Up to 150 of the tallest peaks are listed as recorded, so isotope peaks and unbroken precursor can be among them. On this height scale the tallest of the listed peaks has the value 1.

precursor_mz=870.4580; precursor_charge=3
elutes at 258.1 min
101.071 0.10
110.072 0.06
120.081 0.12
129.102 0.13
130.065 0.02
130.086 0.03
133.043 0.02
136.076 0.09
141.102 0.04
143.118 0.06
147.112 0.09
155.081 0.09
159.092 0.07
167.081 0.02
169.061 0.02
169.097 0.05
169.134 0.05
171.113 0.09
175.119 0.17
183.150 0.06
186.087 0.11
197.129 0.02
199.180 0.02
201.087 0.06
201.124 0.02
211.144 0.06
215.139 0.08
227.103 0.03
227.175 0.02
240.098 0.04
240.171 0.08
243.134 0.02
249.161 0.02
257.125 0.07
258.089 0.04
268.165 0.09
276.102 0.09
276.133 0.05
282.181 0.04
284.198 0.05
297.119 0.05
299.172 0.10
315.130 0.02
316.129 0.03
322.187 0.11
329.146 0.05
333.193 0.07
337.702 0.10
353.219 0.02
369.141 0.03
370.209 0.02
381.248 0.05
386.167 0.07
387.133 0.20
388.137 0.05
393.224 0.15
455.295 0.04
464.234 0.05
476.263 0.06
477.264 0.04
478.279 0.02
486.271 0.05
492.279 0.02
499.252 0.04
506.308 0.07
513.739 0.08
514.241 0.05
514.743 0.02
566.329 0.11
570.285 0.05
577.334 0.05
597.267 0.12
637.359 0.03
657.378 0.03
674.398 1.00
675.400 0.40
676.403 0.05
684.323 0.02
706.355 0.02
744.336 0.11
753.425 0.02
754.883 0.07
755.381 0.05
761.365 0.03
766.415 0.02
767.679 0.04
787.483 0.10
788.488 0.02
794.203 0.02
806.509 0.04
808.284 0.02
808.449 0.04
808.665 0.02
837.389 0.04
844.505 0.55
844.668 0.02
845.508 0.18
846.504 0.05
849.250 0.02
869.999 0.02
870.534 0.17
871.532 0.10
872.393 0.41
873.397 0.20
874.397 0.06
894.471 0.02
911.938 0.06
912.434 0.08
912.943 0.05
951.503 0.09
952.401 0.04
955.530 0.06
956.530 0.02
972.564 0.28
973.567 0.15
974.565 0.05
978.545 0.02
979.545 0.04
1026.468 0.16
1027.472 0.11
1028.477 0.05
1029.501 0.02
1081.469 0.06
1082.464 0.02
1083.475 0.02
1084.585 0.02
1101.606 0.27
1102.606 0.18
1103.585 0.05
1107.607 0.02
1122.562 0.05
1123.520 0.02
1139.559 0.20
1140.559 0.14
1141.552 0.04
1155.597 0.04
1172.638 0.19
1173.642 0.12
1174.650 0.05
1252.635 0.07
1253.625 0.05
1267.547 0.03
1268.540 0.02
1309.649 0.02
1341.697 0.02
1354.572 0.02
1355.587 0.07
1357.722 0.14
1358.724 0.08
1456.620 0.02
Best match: C(cam)PEPIFQPGLLGQAEQGLPALAFR (99%)
Calculated mass: 2608.3472 Da
Matched intensity: 71%
Bonds covered: 19 of 23
Stretches of unproven order: C1-P2, P4-I5, P8-G9, P19-A20
Fragment matches:
  175.119 y1+
  322.187 y2+
  393.224 y3+
  506.308 y4+
  674.398 y6+
  337.702 y6++
  787.483 y7+
  844.505 y8+
  972.564 y9+
  1101.606 y10+
  1172.638 y11+
  1357.722 y13+
  258.089 b2+
  387.133 b3+
  597.267 b5+
  744.336 b6+
  872.393 b7+
  1026.468 b9+
  1139.559 b10+
  1252.635 b11+
  1309.649 b12+
  657.378 y6-NH3+
  955.530 y9-NH3+
  1084.585 y10-NH3+
  133.043 a1+
  141.102 internal PA-CO
  143.118 internal GL-CO
  155.081 internal PG
  169.097 internal PA
  171.113 internal GL
  183.150 internal PI-CO
  186.087 internal GQ
  199.180 internal LL-CO
  201.087 internal AE
  211.144 internal PI
  227.103 internal PE
  227.175 internal LL
  257.125 internal GQA
  268.165 internal PGL
  276.133 internal FQ
  282.181 internal LPA
  284.198 internal GLL
  297.119 internal EQG-H2O
  299.172 internal LGQ
  315.130 internal EQG
  329.146 internal QAE
  353.219 internal PALA
  370.209 internal LGQA
  381.248 internal PGLL
  386.167 internal GQAE
  486.271 internal PIFQ
  566.329 internal PGLLGQ
  101.071 Imm-Q
  120.081 Imm-F
  388.137 b3+ isotope
  675.400 y6+ isotope
  676.403 y6+ 2nd isotope
  788.488 y7+ isotope
  845.508 y8+ isotope
  873.397 b7+ isotope
  874.397 b7+ 2nd isotope
  956.530 y9-NH3+ isotope
  973.567 y9+ isotope
  974.565 y9+ 2nd isotope
  1027.472 b9+ isotope
  1028.477 b9+ 2nd isotope
  1102.606 y10+ isotope
  1140.559 b10+ isotope
  1173.642 y11+ isotope
  1174.650 y11+ 2nd isotope
  1358.724 y13+ isotope

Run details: Species: Homo sapiens. Conditions of this sample: material: ejaculated spermatozoa. Proteins were subjected to digestion with trypsin. Ions fragmented via HCD.